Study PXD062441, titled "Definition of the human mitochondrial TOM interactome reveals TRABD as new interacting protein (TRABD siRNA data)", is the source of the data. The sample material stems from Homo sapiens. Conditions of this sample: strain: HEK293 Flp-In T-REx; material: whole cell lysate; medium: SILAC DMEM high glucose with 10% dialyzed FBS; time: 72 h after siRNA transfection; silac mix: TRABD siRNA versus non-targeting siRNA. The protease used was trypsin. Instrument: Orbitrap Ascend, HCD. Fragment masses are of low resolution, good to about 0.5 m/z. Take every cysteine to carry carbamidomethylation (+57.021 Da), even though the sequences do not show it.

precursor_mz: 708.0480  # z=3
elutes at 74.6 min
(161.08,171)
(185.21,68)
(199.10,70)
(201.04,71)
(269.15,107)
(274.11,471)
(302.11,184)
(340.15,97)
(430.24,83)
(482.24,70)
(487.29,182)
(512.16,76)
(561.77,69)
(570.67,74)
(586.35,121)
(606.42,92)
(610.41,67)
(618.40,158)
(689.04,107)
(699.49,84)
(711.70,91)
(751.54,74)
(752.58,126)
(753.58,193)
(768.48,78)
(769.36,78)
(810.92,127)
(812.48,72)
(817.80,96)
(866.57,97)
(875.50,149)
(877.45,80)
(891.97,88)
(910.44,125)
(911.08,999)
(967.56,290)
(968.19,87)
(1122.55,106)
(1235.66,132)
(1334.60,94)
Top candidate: MLQEDELR[Label:13C(6)15N(4)]DAVLLVFANK[Label:13C(6)15N(2)], 0.99
Modifications: a heavy SILAC label on R8 and a heavy SILAC label on K18
Formula: C81[13C]12H154N18[15N]6O29S
Error: -1.8 ppm
Intensity explained: 33%
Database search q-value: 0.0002
Organism: Homo sapiens
Labelled peaks:
(161.08,171) ?
(185.21,68) ?
(199.10,70) ?
(201.04,71) ?
(269.15,107) y2
(274.11,471) ?
(302.11,184) ?
(340.15,97) y3
(430.24,83) b7²⁺
(482.24,70) ?
(487.29,182) y4
(512.16,76) ?
(561.77,69) b9-H2O²⁺
(570.67,74) b9²⁺
(586.35,121) y5
(606.42,92) b10²⁺
(610.41,67) ?
(618.40,158) ?
(689.04,107) y12²⁺
(699.49,84) y6
(711.70,91) ?
(751.54,74) ?
(752.58,126) ?
(753.58,193) y13²⁺
(768.48,78) ?
(769.36,78) ?
(810.92,127) y14²⁺
(812.48,72) y7
(817.80,96) ?
(866.57,97) y15-H2O²⁺
(875.50,149) y15²⁺
(877.45,80) ?
(891.97,88) b15²⁺
(910.44,125) ?
(911.08,999) ?
(967.56,290) ?
(968.19,87) ?
(1122.55,106) b9-H2O
(1235.66,132) ?
(1334.60,94) ?